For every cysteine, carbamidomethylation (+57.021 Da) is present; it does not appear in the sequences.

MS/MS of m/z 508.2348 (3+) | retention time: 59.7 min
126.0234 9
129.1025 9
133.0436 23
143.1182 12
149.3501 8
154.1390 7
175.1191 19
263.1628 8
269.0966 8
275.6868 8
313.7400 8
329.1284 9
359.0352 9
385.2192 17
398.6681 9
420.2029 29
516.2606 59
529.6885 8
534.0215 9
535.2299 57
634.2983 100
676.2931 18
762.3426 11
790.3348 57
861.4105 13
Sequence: DRIMCNVVDNMR
Confidence: 0.99
Other candidates: none close
Molecular formula: C59H103N21O20S3
Theoretical neutral mass: 1521.6850 Da
Mass error: -1.6 ppm
Matched intensity: 75%
Cleavages seen: 8 of 11
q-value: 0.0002
Source protein: Mediator of RNA polymerase II transcription subunit 7 (LOC113508417, A0A7E5X246)
Position in protein: 209-220
Organism: Trichoplusia ni
Residues whose order the peaks leave open: D1-I3, N10-M11
Annotated peaks: y1 +R (175.1191), y3 +NM (420.2029), y4 +D (535.2299), y5 +V (634.2983), b3 +DRI (385.2192), b4 +M (516.2606), b5 +C (676.2931), b6 +N (790.3348), a6 (762.3426), imm. C(cam) (133.0436)

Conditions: Origin (species): Trichoplusia ni. Recorded for this sample: strain: High Five cells; material: purified recombinant human UBR4/KCMF1/CALM1 complex with copurified insect proteins; extract: HisTrap affinity and size-exclusion purification. Proteolysis: Asp-N. Instrument: Orbitrap Exploris 480 (fragmentation by HCD).